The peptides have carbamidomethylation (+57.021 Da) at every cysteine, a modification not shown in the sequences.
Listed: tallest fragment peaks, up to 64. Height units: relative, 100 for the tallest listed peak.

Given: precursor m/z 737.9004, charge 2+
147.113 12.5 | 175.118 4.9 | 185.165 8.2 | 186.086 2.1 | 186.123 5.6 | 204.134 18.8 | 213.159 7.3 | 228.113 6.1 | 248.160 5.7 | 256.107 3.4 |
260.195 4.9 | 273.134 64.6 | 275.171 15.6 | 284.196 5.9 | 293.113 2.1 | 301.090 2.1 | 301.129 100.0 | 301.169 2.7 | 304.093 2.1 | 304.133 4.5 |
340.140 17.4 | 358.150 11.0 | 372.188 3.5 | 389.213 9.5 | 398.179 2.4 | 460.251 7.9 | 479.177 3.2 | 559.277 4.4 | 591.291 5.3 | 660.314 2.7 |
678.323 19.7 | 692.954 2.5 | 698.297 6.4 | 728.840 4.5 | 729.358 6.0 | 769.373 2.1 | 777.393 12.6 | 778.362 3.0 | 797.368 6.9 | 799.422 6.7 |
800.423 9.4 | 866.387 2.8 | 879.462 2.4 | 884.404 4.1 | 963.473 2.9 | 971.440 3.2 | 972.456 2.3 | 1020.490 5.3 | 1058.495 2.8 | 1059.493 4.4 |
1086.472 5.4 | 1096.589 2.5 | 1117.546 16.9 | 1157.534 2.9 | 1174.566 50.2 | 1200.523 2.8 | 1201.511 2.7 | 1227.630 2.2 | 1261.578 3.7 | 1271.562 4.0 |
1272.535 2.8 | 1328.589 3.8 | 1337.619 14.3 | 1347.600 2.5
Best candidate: IERLPLEGSTMTK (confidence 90%)
Formula: C63H111N17O21S
Mass error: +0.1 ppm
Intensity explained: 5%
Bonds covered: 4 of 12
Protein: Nidogen-1 (NID1, A6QNS6)
Precursor neutral mass: 1473.786 Da
Residues the ladder does not order: I1-L4, P5-T10
What each peak is: {"147.11": "y1", "248.16": "y2", "963.47": "y9", "1096.59": "b10", "1227.63": "b11"}

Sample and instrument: Species sampled: Bos taurus. Sample details: material: anterior pituitary; time: 21 weeks of age. Proteins were proteolysed with trypsin. Mass spectrometer Q Exactive HF, fragmentation HCD.